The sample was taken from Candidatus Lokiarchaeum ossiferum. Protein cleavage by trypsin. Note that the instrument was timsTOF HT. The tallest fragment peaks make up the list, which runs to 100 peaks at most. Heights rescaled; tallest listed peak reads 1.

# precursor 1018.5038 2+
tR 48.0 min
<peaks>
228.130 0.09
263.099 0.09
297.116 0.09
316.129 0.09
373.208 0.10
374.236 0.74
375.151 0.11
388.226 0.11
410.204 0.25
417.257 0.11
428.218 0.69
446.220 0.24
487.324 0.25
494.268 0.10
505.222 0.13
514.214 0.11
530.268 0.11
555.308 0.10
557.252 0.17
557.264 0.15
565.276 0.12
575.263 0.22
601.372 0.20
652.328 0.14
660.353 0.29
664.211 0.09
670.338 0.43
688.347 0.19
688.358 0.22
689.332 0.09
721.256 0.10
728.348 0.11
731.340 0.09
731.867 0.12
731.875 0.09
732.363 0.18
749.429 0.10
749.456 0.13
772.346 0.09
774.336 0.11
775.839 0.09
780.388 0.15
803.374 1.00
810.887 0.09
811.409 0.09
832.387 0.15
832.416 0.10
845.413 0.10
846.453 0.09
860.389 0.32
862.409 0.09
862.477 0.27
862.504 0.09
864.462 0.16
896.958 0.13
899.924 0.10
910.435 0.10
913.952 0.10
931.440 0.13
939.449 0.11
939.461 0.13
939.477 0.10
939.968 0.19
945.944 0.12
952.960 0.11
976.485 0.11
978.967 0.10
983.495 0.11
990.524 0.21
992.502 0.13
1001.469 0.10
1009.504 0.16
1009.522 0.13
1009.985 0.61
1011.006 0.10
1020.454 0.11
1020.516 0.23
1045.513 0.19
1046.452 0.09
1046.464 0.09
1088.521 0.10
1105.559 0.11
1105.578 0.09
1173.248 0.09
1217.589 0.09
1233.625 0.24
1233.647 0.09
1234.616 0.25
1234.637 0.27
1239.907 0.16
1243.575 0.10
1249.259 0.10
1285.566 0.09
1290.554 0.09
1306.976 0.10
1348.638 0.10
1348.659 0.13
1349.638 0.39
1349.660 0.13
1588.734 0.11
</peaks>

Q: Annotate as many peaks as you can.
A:
374.236  y3
487.324  y4
601.372  y5
862.477  y7
990.524  y8
1105.559  y9
1233.625  y11
1348.659  y12
939.461  y17²⁺
446.220  b5
575.263  b6
688.347  b7
803.374  b8
860.389  b9
931.440  b10
1046.464  b11
1088.521  y9-NH3
428.218  b5-H2O
557.252  b6-H2O
670.338  b7-H2O
660.353  a7
1009.504  precursor-H2O²⁺
1009.985  precursor-NH3²⁺
939.968  y17²⁺ 13C
1234.637  y11 13C
1349.660  y12 13C

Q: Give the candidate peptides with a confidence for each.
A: SASSIELDGADQNFNINIK - 99%

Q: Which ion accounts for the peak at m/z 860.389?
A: For m/z 860.389, the assignment is b9: the first 9 residues (SASSIELDG), charge 1+.

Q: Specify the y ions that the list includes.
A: y3, y4, y5, y7, y8, y9, y11, y12 and y17.

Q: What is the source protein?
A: dolichyl-phosphooligosaccharide-protein glycotransferase (NEF87_003538, A0ABY6HV96), residues 852 to 870.

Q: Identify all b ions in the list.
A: b5, b6, b7, b8, b9, b10 and b11.